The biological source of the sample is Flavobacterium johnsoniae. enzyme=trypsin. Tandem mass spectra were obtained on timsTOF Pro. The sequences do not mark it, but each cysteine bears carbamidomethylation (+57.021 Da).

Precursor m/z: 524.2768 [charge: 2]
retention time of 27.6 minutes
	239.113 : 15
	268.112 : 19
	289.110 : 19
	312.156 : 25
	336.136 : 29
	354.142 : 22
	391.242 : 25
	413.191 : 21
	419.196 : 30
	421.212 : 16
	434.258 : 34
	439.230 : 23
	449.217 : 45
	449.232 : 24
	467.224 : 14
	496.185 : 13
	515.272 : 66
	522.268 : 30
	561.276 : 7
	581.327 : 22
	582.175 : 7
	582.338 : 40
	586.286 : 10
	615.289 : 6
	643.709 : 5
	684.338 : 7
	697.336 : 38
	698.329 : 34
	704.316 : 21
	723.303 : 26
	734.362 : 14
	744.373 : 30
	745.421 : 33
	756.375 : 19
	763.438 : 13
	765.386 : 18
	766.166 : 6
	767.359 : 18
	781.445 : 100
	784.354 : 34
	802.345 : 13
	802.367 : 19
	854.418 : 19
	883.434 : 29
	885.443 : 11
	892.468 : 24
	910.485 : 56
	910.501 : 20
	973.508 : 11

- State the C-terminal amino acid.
  Lysine, K.

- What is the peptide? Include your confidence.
  HESIFTSVK [99%]

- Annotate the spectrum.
  - 781.445: y7
- 515.272: precursor-H2O²⁺
- 910.485: y8
- 449.217: b4-H2O
- 697.336: b6-H2O
- 434.258: y4
- 784.354: b7-H2O
- 883.434: b8-H2O
- 892.468: y8-H2O
- 439.230: a4
- 354.142: b3
- 581.327: y5
- 802.367: b7
- 239.113: a2
- 467.224: b4
- 763.438: y7-H2O

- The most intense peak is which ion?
  The identity of the m/z 781.445 peak is y7: the last 7 residues (SIFTSVK), charge 1+.